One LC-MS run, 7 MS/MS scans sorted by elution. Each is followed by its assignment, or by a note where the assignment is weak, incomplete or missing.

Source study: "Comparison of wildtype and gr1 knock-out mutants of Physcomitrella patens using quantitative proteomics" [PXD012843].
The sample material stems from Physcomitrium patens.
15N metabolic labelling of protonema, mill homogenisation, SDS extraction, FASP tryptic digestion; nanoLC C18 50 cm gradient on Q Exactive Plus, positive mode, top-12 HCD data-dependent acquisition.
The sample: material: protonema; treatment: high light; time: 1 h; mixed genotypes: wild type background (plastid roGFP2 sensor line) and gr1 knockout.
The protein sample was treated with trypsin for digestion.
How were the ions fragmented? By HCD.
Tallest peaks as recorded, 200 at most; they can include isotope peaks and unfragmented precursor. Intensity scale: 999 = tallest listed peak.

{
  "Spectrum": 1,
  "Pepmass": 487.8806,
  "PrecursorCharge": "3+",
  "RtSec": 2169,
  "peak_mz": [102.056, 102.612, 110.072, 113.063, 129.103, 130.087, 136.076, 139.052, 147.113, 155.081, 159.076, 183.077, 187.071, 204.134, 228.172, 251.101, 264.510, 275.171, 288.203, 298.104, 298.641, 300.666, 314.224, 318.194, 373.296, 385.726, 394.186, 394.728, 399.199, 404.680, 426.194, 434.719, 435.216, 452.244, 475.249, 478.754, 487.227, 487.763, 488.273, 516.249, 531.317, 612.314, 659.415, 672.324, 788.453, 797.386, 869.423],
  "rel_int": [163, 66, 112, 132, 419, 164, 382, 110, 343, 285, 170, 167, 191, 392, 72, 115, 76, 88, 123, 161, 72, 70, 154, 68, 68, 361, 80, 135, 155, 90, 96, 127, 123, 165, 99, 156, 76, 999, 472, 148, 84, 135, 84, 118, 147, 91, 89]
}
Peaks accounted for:
129.103  y1-H2O
136.076  immonium Y
147.113  y1
183.077  b2-H2O
130.087  y1-NH3
102.056  a1
298.104  b3-H2O
399.199  y8^2
516.249  y10^2
612.314  y6
434.719  y9^2
110.072  immonium H
475.249  y5
797.386  y8
275.171  y3
394.186  int(ANAH)
Potential peptides:
#1 EADDYANAHAEGAK | secure, 99%
Formula: C60H88N18O25; Share of listed intensity explained: 35%

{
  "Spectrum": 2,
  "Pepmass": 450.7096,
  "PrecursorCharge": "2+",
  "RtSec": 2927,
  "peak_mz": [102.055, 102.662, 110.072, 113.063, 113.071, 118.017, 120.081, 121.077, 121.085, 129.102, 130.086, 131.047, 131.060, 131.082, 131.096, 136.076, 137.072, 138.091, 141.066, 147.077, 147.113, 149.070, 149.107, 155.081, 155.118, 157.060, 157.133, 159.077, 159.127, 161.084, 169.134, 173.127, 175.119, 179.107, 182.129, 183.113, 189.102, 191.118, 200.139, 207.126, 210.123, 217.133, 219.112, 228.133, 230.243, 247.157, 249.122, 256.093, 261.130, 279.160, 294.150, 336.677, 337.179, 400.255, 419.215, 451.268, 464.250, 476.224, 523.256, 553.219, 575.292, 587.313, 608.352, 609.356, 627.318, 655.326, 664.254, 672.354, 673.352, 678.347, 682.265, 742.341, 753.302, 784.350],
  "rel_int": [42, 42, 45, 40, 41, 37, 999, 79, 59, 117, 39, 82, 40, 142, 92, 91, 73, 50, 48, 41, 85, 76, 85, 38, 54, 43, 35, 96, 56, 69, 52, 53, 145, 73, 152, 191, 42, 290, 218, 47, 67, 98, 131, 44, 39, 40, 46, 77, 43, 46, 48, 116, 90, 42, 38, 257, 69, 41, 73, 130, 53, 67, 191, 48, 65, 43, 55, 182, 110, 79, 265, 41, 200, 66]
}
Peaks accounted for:
131.082  a2
129.102  y1-H2O
159.077  b2
136.076  immonium Y
147.113  y1
678.347  y6-CH4SO
256.093  b3-H2O
464.250  y4
627.318  y5
294.150  y2
141.066  b2-H2O
400.255  y4-CH4SO
742.341  y6
130.086  y1-NH3
Potential peptides:
#1 ASDYGLM[Oxidation]K | probable, 90%
Formula: C38H61N9O14S; Share of listed intensity explained: 15%

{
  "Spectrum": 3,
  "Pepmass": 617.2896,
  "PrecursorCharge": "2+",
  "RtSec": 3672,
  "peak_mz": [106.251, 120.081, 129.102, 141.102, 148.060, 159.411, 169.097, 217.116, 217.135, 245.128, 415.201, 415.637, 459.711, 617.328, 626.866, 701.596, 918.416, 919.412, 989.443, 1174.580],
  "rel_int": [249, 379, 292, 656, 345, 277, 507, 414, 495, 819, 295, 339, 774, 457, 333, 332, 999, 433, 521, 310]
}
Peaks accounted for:
918.416  y9
245.128  b2
459.711  y9^2
141.102  int(PA-CO)
989.443  y10
169.097  int(PA)
217.135  a2
919.412  y9 13C
120.081  immonium F
129.102  y1-H2O
Potential peptides:
#1 FPAPASESDANK | uncertain, 60%
#2 none of these | uncertain, 40%

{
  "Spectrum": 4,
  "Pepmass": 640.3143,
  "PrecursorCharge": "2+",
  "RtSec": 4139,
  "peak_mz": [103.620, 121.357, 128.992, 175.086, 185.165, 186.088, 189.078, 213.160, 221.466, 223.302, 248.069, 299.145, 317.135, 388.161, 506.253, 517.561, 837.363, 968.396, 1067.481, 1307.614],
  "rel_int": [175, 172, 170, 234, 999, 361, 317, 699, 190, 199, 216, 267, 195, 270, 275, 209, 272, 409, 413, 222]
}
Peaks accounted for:
185.165  a2
213.160  b2
1067.481  y10
968.396  y9
506.253  y5
837.363  y8
Potential peptides:
#1 VIVMDTDGSQSK | probable, 90%
Formula: C52H90N14O21S; Share of listed intensity explained: 49%

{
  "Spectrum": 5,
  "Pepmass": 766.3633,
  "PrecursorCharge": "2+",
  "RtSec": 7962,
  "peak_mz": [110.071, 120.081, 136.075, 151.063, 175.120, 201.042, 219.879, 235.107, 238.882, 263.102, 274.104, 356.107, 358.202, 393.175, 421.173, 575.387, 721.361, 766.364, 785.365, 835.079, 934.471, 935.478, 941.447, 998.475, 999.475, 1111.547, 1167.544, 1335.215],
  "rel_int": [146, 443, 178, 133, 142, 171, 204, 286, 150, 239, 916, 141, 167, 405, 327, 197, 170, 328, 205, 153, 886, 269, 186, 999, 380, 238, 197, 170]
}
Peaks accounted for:
998.475  y9
274.104  b3
934.471  y9-CH4SO
120.081  immonium F
393.175  a4
999.475  y9 13C
766.364  prec^2
421.173  b4
235.107  int(DF-CO)
935.478  y9-CH4SO 13C
263.102  int(DF)
1111.547  y10
785.365  y6
941.447  y8
136.075  immonium Y
721.361  y6-CH4SO
175.120  y1
Potential peptides:
#1 TGDFLGGVNYM[Oxidation]VSR | probable, 90%
Formula: C66H102N18O22S; Share of listed intensity explained: 78%

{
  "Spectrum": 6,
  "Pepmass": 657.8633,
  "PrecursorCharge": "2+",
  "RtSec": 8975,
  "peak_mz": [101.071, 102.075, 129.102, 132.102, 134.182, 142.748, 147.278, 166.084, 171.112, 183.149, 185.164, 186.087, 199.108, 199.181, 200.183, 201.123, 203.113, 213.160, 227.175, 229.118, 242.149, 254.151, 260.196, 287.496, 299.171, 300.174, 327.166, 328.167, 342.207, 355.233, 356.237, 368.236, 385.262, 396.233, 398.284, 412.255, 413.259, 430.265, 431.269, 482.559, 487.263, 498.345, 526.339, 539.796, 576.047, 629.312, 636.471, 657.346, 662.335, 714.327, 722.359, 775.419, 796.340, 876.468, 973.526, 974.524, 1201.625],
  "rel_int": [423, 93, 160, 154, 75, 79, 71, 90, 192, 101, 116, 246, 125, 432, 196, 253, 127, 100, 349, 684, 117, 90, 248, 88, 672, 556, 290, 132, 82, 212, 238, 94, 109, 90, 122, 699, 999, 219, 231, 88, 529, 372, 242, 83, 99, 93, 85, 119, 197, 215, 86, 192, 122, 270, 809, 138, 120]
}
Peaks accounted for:
973.526  y9
229.118  b2
487.263  y9^2
876.468  y8
201.123  a2
260.196  y2
662.335  y6
775.419  y7
129.102  y1-H2O
974.524  y9 13C
1201.625  y11
342.207  b3
Potential peptides:
#1 IDLPTLSEADLK | secure, 99%
Formula: C58H99N13O21; Share of listed intensity explained: 28%

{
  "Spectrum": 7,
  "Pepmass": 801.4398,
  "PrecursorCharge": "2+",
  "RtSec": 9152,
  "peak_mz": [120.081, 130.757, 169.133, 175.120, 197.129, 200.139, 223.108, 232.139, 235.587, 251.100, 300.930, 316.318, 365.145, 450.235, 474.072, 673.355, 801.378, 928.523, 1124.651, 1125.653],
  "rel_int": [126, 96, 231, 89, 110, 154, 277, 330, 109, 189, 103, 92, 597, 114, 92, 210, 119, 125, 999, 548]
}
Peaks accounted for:
1124.651  y12
365.145  b3
1125.653  y12 13C
232.139  y2
223.108  a2
169.133  int(PV-CO)
673.355  y7
251.100  b2
928.523  y10
197.129  int(PV)
175.120  y1
Potential peptides:
#1 SYNIPVIAAGGIVDGR | probable, 90%
Formula: C71H116N20O22; Share of listed intensity explained: 79%